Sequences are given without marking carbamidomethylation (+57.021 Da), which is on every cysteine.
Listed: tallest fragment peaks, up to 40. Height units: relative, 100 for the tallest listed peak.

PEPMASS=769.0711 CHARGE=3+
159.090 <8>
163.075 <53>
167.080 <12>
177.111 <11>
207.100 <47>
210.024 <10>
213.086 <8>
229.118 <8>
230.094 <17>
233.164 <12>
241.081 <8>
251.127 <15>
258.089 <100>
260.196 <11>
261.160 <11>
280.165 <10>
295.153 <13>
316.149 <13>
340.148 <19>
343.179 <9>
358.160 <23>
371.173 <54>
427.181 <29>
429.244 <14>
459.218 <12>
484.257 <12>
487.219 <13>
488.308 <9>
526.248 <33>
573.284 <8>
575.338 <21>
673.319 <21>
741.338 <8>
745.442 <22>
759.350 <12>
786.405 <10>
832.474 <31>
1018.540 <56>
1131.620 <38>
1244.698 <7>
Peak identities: 241.081 = b2-H2O | 260.196 = y2 | 316.149 = internal ISD | 340.148 = b3-H2O | 358.160 = b3 | 371.173 = internal PCI | 484.257 = internal PCIL | 487.219 = b4-H2O | 488.308 = y4 | 575.338 = y5 | 745.442 = y7 | 786.405 = b7-H2O | 832.474 = y8 | 1018.540 = y10 | 1131.620 = y11 | 1244.698 = y12
Call: EEVFLSVPCILGESGISDIIK (90%)
PTMs: only the fixed ones
Formula: C103H169N23O34S
Error: -0.4 ppm
Share of listed intensity explained: 42%
Backbone bonds with an ion: 9 of 20
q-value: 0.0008
Protein: L-lactate dehydrogenase (Ldhal6b, Q8BVP2)
Organism: Mus musculus
Measured neutral mass: 2304.191 Da
Residues the ladder does not order: E1-V3, F4-C9, G12-E13, G15-I16, D18-I19, I20-K21

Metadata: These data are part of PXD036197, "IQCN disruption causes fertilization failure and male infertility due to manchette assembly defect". In terms of species, the sample is from Mus musculus. Conditions of this sample: strain: C57BL/6J; material: testis; time: 8 weeks of age; extract: calmodulin immunoprecipitation eluate. Peptides were generated by digestion with trypsin. Recorded on Q Exactive HF. Multiply charged fragments may be listed at their singly charged m/z, since the data were charge-deconvoluted.